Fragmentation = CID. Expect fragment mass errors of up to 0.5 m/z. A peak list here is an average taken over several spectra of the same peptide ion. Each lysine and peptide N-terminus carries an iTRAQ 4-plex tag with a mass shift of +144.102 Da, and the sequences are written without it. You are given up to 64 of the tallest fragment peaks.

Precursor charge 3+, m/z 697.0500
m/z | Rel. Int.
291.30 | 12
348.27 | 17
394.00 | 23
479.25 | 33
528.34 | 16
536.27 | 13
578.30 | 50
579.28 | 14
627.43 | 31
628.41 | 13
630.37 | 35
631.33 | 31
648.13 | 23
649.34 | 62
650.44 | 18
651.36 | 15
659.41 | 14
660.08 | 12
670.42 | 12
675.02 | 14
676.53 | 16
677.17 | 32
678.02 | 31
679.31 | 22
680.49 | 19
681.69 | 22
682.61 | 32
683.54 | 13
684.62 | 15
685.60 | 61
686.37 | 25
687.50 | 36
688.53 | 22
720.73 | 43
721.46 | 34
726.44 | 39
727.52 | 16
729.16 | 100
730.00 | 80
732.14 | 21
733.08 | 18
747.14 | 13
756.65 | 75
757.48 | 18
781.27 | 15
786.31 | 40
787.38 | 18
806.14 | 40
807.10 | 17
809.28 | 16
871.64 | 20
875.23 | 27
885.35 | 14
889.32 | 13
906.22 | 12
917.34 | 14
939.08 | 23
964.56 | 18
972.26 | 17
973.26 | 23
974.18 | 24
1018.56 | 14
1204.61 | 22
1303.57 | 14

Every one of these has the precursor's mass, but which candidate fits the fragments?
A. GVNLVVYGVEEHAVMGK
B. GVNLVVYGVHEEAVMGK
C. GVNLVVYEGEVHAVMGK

GVNLVVYEGEVHAVMGK, option C. Count the b and y ions that match: 19 for A, 16 for B and 23 for C.

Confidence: near certain, 99%
Peak identities:
- 291.30: y1
- 348.27: y2
- 479.25: y3
- 578.30: y4
- 649.34: y5
- 786.31: y6
- 885.35: y7
- 536.27: y9^2+
- 682.61: y11^2+
- 732.14: y12^2+
- 781.27: y13^2+
- 630.37: y16^3+
- 528.34: b4
- 627.43: b5
- 726.44: b6
- 1018.56: b8
- 1204.61: b10
- 1303.57: b11
- 720.73: b12^2+
- 756.65: b13^2+
- 806.14: b14^2+
- 871.64: b15^2+
- 579.28: y4 M+1
- 628.41: b5 M+1
- 650.44: y5 M+1
- 727.52: b6 M+1
- 787.38: y6 M+1